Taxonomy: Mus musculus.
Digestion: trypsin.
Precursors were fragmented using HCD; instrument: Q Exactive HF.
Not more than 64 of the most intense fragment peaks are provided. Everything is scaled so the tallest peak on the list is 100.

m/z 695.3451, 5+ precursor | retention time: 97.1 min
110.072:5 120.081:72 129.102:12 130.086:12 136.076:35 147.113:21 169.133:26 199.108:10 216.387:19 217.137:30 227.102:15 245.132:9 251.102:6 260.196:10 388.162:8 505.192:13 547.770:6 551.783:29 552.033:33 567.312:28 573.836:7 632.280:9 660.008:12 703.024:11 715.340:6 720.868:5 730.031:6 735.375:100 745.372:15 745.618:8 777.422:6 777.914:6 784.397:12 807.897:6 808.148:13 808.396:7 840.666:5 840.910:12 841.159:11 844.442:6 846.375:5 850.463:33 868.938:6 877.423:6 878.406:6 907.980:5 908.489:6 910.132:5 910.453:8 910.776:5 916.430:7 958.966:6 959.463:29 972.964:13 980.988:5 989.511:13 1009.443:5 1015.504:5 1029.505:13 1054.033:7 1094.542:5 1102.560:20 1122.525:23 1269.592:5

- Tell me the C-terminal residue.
  K, that is, lysine.

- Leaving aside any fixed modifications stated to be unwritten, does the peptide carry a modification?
  Nope.

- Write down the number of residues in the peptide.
  The peptide is 29 residues long.

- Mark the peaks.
  147.113 y1 | 260.196 y2 | 573.836 y10^2+ | 850.463 y15^2+ | 567.312 y15^3+ | 907.980 y16^2+ | 989.511 y17^2+ | 660.008 y17^3+ | 1054.033 y18^2+ | 703.024 y18^3+ | 1102.560 y19^2+ | 735.375 y19^3+ | 784.397 y20^3+ | 245.132 b2 | 632.280 b5 | 745.372 b6 | 844.442 b7 | 959.463 b8 | 1122.525 b9 | 1269.592 b10 | 129.102 y1-18 | 130.086 y1-17 | 980.988 y17-17^2+ | 217.137 a2 | 199.108 internal PE-28 | 227.102 internal PE | 251.102 internal YS | 388.162 internal YSH | 505.192 internal PEYD | 110.072 immonium H | 120.081 immonium F | 136.076 immonium Y | 908.489 y16^2+ isotope

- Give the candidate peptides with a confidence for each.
  IMYSHLVDYFPEYDGPQRDAQAAREFILK (99%)

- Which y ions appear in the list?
  y1, y2, y10, y15, y16, y17, y18, y19 and y20.